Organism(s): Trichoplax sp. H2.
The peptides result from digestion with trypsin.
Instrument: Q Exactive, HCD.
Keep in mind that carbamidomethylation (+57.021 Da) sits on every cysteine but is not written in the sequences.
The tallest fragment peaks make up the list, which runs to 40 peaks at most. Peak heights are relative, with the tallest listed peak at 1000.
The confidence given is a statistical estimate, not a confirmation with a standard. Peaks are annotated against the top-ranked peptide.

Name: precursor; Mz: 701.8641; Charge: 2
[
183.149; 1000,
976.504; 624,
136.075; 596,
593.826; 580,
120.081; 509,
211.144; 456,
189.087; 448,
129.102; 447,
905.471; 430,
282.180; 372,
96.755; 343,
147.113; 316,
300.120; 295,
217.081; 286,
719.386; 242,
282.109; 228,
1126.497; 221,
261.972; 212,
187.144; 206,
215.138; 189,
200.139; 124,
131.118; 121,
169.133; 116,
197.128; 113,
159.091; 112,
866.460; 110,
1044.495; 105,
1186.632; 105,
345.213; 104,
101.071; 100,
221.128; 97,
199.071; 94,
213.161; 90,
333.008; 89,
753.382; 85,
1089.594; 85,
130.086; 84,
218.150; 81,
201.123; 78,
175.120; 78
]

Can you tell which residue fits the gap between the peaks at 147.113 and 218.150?
The residue mass of alanine (A) is 71.037, which matches the gap of 71.037.

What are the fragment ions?
147.113 is y1 +K, 218.150 is y2 +A, 719.386 is y7, 905.471 is y8 +W, 976.504 is y9 +A, 1089.594 is y10 +L, 1186.632 is y11 +P, 593.826 is y11++, 217.081 is b2 +SE, 129.102 is y1-H2O, 130.086 is y1-NH3, 200.139 is y2-H2O, 201.123 is y2-NH3, 199.071 is b2-H2O, 189.087 is a2, 282.180 is internal-PLA, 159.091 is immonium W

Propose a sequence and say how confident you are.
SEPLAWSTELAAK
Confidence: confident, 99%

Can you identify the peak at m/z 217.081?
m/z 217.081 is b2: the first 2 residues (SE), charge 1+.